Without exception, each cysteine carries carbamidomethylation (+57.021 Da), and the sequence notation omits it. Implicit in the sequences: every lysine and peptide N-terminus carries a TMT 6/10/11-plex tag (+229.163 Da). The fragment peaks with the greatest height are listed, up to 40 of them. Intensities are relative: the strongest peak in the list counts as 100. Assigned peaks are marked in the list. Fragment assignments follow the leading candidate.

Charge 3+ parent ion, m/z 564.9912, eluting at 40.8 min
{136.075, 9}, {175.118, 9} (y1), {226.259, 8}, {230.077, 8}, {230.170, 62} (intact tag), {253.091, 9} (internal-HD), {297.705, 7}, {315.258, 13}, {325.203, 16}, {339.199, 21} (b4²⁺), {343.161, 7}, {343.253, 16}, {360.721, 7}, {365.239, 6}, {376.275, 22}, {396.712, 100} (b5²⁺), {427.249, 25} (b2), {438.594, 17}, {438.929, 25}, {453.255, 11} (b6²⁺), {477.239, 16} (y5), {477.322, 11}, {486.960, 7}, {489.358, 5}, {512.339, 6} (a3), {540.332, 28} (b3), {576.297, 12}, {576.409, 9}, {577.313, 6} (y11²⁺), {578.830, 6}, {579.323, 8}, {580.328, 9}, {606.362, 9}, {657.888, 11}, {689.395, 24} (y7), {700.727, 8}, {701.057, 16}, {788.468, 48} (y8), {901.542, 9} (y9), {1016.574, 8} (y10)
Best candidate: S(-h2o)QIHDIVLVGGSTR (fairly confident, 90%)
Theoretical neutral mass: 1691.9522 Da | Error: -0.2 ppm | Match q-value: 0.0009 | Observed mass: 1691.952 Da

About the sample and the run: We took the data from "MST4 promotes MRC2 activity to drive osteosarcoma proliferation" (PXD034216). Taxon: Homo sapiens. The protease used was trypsin. Tandem mass spectra were obtained on Orbitrap Fusion by means of HCD fragmentation.